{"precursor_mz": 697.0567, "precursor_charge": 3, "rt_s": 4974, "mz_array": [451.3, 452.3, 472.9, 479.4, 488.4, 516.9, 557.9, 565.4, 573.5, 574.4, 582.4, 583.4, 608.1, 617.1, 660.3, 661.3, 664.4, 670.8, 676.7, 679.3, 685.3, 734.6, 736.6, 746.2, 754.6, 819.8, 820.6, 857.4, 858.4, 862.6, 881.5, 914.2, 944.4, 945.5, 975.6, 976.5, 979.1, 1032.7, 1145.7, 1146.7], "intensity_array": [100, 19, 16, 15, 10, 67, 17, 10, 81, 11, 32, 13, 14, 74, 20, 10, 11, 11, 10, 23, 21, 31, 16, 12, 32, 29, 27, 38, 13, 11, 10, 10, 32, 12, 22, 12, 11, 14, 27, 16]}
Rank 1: (+304.21)-EILTTLGLSC(+57.02)DMK(+304.21) [near certain, 99%]
Chemical formula: C78[13C]14H159N17[15N]4O28S2
Mass error: +1.3 ppm
Share of listed intensity explained: 77%
Bond coverage: 8 of 12
Protein's organism: Homo sapiens
Residues whose order the peaks leave open: E1-L3, C10-D11
What each peak is:
451.3,y1
573.5,b8^2+
617.1,b9^2+
516.9,b7^2+
857.4,y4
582.4,y2
944.4,y5
754.6,b11^2+
1145.7,b8
679.3,y3-H2O
975.6,b6
660.3,b3
452.3,y1 isotope
557.9,y7^2+
472.9,y5^2+
1146.7,b8 isotope
479.4,b6-H2O^2+
1032.7,b7
608.1,b9-H2O^2+
583.4,y2 isotope
858.4,y4 isotope
945.5,y5 isotope
976.5,b6 isotope
862.6,b5
661.3,b3 isotope
488.4,b6^2+

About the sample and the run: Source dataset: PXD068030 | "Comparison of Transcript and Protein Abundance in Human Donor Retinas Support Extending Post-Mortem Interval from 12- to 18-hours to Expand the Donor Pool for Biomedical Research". Sample from Homo sapiens. Sample details: material: retina (macular punch inferior to fovea); mixed in multiplex: post-mortem interval 12 h and 18 h, 7 donors; fraction: high pH fraction 33% acetonitrile. Proteolytic enzyme: trypsin. Acquisition details: instrument Orbitrap Eclipse, fragmentation CID. MS2 resolution: low (0.5 m/z tolerance).